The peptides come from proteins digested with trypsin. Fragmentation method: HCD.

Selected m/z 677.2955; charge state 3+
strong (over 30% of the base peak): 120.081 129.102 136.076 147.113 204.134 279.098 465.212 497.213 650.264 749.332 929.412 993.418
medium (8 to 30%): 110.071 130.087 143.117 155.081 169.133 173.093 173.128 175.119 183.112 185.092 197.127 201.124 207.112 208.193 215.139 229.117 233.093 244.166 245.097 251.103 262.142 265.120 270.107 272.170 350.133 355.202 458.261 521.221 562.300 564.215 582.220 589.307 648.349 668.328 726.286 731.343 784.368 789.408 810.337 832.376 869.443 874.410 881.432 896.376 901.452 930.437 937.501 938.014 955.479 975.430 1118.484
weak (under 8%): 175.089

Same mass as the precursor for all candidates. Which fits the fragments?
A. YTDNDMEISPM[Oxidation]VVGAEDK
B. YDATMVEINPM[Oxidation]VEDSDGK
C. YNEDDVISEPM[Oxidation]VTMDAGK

It is B, YDATMVEINPM[Oxidation]VEDSDGK.

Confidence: 99%
What each peak is: 147.113 is y1; 204.134 is y2; 521.221 is y5; 650.264 is y6; 749.332 is y7; 896.376 is y8; 993.418 is y9; 497.213 is y9 2+; 279.098 is b2; 350.133 is b3; 582.220 is b5; 810.337 is b7; 129.102 is y1-H2O; 130.087 is y1-NH3; 465.212 is y9-CH4SO 2+; 564.215 is b5-H2O; 251.103 is a2; 155.081 is int. AT-H2O; 173.093 is int. AT; 201.124 is int. VE-CO; 229.117 is int. VE; 245.097 is int. PM[Oxidation]; 136.076 is imm. Y